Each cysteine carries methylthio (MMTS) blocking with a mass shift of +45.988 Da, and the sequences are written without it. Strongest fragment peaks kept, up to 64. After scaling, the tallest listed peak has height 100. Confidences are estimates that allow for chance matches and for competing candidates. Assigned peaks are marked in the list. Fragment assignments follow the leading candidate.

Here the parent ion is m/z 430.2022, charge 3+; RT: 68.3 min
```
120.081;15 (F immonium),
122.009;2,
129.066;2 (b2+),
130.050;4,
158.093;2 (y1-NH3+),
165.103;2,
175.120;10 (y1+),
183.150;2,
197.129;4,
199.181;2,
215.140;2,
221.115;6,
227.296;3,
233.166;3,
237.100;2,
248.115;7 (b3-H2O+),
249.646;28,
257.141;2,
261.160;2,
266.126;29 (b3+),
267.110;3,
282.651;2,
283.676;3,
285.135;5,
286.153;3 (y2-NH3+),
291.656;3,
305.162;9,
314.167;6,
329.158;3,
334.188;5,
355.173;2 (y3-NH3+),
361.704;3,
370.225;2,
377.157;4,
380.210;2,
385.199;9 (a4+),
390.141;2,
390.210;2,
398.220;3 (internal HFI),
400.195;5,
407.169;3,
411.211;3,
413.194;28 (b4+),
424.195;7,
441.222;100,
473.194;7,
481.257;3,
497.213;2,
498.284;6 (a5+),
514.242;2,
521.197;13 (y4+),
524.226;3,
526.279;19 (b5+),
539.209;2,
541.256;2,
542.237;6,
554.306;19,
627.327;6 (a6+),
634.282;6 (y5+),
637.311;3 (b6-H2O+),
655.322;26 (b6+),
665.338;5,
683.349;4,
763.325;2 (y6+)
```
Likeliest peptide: GAHFIELCS(-18.01)QR [0.90]
Formula: C55H85N17O15S2
Mass error: -0.4 ppm
Backbone bonds with an ion: 7 of 10
Neutral mass: 1287.585 Da
Residues whose order the peaks leave open: G1-A2, C8-Q10

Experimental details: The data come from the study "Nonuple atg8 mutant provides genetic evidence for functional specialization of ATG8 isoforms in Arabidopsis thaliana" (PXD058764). Species: Arabidopsis thaliana. Digested with trypsin. MS2 spectra: HCD, acquired on Orbitrap Exploris 480.